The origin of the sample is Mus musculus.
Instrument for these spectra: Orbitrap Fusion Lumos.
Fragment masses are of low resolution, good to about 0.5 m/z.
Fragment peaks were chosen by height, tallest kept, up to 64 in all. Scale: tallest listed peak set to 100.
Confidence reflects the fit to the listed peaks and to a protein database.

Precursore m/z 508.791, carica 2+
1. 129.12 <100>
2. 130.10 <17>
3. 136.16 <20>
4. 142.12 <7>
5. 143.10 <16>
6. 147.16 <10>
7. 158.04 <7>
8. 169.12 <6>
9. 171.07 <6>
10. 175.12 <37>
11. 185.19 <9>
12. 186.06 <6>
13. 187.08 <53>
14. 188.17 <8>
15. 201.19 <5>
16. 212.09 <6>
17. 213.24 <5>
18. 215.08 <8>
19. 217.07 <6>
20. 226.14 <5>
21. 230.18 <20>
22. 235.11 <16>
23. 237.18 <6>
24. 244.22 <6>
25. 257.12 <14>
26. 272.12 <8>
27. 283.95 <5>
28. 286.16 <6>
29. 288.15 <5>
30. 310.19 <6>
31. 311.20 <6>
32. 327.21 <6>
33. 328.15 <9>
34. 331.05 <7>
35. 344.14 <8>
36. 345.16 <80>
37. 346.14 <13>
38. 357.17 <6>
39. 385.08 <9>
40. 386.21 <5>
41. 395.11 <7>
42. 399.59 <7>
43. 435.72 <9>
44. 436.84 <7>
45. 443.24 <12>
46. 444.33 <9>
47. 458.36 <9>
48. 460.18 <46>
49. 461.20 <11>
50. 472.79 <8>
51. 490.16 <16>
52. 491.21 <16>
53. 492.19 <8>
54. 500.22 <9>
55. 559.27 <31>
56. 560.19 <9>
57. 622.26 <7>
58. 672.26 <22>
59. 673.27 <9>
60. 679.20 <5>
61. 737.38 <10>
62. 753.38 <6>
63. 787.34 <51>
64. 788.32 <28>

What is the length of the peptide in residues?
Residue count: 8.

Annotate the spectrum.
- 175.12: y1
- 345.16: y2
- 458.36: y3
- 787.34: y6
- 230.18: b2
- 559.27: b5
- 672.26: b6
- 158.04: y1-NH3
- 327.21: y2-H2O
- 328.15: y2-NH3
- 212.09: b2-H2O
- 560.19: b5 M+1
- 673.27: b6 M+1
- 788.32: y6 M+1

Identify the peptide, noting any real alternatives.
#1 KTVDDLK(ac)R, probability 99%

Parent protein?
Coiled-coil domain-containing protein 178 (Ccdc178, Q8CDV0), residues 390 to 397.

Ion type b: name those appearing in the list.
b2, b5 and b6.

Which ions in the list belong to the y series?
y1, y2, y3 and y6.